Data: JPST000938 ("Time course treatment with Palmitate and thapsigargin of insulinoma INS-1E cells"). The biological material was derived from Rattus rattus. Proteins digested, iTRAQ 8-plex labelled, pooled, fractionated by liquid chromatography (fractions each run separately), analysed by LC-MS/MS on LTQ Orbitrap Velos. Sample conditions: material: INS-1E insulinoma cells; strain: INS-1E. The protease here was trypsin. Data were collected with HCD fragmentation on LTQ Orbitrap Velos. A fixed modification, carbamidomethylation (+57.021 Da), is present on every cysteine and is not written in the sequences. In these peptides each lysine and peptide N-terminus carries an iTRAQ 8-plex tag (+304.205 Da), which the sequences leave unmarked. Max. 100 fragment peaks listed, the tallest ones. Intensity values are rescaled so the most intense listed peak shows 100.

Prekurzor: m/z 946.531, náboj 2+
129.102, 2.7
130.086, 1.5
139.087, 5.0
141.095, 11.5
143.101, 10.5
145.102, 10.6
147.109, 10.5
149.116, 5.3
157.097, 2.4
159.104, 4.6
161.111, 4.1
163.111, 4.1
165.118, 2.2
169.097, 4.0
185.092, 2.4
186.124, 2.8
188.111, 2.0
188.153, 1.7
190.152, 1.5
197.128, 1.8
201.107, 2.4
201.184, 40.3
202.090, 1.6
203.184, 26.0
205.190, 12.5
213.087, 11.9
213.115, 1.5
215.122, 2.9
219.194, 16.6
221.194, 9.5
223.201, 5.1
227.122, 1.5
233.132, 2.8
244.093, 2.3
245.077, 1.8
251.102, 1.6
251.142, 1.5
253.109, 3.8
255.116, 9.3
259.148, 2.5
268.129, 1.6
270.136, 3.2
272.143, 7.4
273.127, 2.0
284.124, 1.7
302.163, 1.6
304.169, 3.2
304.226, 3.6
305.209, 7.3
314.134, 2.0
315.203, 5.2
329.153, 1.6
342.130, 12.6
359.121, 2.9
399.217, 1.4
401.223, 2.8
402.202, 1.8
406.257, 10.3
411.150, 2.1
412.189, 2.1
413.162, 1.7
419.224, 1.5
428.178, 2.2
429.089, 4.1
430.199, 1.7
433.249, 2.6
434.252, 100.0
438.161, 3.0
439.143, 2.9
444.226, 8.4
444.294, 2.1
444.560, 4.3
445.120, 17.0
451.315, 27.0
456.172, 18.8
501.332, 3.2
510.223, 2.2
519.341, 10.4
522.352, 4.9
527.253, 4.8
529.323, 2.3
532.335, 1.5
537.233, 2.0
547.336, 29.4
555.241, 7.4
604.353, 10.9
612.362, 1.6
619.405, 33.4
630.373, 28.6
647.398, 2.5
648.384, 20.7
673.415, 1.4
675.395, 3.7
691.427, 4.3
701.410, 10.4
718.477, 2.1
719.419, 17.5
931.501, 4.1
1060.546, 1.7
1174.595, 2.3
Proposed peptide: ELTAPDENVPAK
P(correct): 99%
Chemical formula: C69[13C]14H138N20[15N]2O27
Intensity explained: 52%
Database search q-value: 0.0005
From protein: DNA topoisomerase 1 (Top1, Q9WUL0)
Position in protein: 606-617
Precursor neutral mass: 1891.047 Da
Residues whose order the peaks leave open: P5-D6
Peak assignments:
y_1	451.315
y_2	522.352
y_3	619.405
y_4	718.477
b_1	434.252
b_2	547.336
b_3	648.384
b_4	719.419
b_6	931.501
b_7	1060.546
b_8	1174.595
b_2-H2O	529.323
b_3-H2O	630.373
b_4-H2O	701.410
a_1	406.257
a_2	519.341
a_4	691.427
internal-AP	169.097
internal-PD-CO	185.092
internal-VP	197.128
internal-PD	213.087
internal-EN	244.093
internal-DE	245.077
internal-APD	284.124
internal-PDE	342.130
internal-DEN	359.121
internal-APDE	413.162
internal-PDEN	456.172
internal-PDENV	555.241
intact tag	305.209